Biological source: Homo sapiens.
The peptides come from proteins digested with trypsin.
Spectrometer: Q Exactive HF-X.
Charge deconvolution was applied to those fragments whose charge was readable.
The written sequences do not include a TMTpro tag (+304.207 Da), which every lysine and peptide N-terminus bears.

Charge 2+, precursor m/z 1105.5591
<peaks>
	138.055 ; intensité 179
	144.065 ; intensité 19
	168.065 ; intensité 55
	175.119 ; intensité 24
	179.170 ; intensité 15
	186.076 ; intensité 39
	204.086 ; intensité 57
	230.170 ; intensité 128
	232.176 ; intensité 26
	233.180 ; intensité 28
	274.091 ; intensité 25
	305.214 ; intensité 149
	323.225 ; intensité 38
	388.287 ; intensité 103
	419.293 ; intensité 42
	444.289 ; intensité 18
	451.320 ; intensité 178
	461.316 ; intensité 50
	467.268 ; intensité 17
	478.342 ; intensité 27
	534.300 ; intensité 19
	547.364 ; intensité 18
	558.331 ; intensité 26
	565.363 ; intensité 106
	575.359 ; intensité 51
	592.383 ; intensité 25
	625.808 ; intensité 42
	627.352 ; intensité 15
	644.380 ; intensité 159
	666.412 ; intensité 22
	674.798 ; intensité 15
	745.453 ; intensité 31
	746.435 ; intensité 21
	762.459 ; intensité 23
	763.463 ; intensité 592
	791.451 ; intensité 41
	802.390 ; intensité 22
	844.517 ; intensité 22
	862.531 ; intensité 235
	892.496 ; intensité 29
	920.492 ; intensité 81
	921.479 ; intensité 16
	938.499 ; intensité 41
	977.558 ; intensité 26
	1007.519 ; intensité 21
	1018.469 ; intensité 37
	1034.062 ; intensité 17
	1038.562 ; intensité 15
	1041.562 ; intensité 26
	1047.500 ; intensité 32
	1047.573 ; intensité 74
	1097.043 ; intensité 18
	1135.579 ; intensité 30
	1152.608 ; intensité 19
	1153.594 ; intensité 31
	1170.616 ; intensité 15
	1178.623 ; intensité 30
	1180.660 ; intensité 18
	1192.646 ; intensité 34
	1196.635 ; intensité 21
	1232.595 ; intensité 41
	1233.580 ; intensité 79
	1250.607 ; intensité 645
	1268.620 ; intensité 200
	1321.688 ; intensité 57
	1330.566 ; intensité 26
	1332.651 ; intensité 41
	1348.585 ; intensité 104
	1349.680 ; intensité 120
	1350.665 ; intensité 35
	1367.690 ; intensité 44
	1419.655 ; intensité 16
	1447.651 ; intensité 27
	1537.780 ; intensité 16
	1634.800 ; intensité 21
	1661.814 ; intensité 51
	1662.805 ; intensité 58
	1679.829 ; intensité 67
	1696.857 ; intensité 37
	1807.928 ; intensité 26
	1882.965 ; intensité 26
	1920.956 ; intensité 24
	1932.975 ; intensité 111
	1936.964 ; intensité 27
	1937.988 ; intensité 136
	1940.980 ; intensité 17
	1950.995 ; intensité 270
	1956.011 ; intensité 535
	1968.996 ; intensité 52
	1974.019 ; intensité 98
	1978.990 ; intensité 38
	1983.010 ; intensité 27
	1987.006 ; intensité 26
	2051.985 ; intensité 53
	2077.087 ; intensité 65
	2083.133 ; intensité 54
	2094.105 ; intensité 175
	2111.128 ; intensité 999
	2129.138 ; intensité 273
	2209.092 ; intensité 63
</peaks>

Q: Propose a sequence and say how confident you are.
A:
1. RNS(ph)FESQDVPTNK, 0.98

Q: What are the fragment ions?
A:
451.320 y(1)+ +K
565.363 y(2)+ +N
666.412 y(3)+ +T
763.463 y(4)+ +P
862.531 y(5)+ +V
977.558 y(6)+ +D
1192.646 y(8)+ +SQ
1321.688 y(9)+ +E
461.316 b(1)+ +R
575.359 b(2)+ +N
1018.469 b(5)+ +S(ph)FE
1348.585 b(8)+ +SQD
674.798 b(8)++
1447.651 b(9)+ +V
745.453 y(4)-H2O+
746.435 y(4)-NH3+
844.517 y(5)-H2O+
1537.780 y(11)-H3PO4+
558.331 b(2)-NH3+
644.380 b(3)-H3PO4+
791.451 b(4)-H3PO4+
920.492 b(5)-H3PO4+
1007.519 b(6)-H3PO4+
1135.579 b(7)-H3PO4+
1250.607 b(8)-H3PO4+
1330.566 b(8)-H2O+
625.808 b(8)-H3PO4++
1349.680 b(9)-H3PO4+
1661.814 b(12)-H3PO4+
547.364 a(2)+
1419.655 a(9)+
1097.043 p-NH3++
305.214 tag ion
1662.805 b(12)-H3PO4+ iso1

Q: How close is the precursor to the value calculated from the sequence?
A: The m/z should be 1105.5586 in theory, so the error is +0.5 ppm.

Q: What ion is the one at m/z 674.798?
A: The identity of the m/z 674.798 peak is b(8)++: the first 8 residues (RNSFESQD), charge 2+.

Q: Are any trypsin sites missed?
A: Cleavage did not occur after R1; the total is 1.